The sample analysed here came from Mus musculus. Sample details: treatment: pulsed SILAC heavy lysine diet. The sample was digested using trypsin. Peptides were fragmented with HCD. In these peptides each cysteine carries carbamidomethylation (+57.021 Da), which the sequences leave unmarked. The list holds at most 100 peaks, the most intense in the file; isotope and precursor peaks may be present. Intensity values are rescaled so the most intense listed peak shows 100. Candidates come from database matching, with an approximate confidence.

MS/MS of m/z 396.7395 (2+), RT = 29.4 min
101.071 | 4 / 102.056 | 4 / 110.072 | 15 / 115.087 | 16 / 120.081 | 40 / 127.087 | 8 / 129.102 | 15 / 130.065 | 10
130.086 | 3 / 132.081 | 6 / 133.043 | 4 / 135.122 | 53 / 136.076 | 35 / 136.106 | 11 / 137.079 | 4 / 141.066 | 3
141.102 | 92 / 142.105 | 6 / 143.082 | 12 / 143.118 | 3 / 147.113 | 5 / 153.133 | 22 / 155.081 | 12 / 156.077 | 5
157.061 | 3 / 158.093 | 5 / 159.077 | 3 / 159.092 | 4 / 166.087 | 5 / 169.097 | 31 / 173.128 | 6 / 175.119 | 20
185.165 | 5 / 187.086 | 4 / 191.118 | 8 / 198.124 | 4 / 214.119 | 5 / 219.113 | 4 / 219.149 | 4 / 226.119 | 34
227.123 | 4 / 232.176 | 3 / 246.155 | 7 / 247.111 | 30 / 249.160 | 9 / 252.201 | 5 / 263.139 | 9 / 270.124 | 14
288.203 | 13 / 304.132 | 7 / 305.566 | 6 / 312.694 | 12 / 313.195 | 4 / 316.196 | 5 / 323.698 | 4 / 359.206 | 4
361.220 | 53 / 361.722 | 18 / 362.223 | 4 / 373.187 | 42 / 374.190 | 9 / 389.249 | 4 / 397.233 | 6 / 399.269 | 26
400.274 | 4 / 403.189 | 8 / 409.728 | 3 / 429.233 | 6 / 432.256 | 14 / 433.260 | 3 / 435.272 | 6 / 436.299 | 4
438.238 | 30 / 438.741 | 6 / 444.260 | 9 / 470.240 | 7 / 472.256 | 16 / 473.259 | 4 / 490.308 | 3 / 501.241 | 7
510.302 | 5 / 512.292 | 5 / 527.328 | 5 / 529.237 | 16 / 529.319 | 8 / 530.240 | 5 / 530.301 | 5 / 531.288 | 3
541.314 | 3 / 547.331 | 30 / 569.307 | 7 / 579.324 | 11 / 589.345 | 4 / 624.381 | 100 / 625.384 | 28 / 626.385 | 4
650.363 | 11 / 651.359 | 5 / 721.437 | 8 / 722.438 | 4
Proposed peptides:
1. APPQFVK[+6.0201] | very strong
Mods: a heavy SILAC label on K7 | Chemical formula: C32[13C]6H59N9O9 | Monoisotopic mass: 791.4637 Da | Error: +0.9 ppm | Source protein: Titin (Ttn, A2ASS6) | Protein positions: 8378-8384 | Taxon: Mus musculus | Neutral mass: 791.464 Da | Order not fixed by the main ion series: none
Assignments: 101.071: immonium Q, 120.081: immonium F, 135.122: y1-H2O, 136.106: y1-NH3, 141.102: a2, 142.105: a2+i, 153.133: y1, 169.097: b2, 252.201: y2, 312.694: y5^2, 313.195: y5^2+i, 361.220: y6^2, 361.722: y6^2+i, 362.223: y6^2+2i, 373.187: PQF internal, 374.190: PQF internal+i, 399.269: y3, 400.274: y3+i, 470.240: PPQF internal, 472.256: PQFV internal, 473.259: PQFV internal+i, 510.302: y4-NH3, 527.328: y4, 569.307: PPQFV internal, 624.381: y5, 625.384: y5+i, 626.385: y5+2i, 721.437: y6, 722.438: y6+i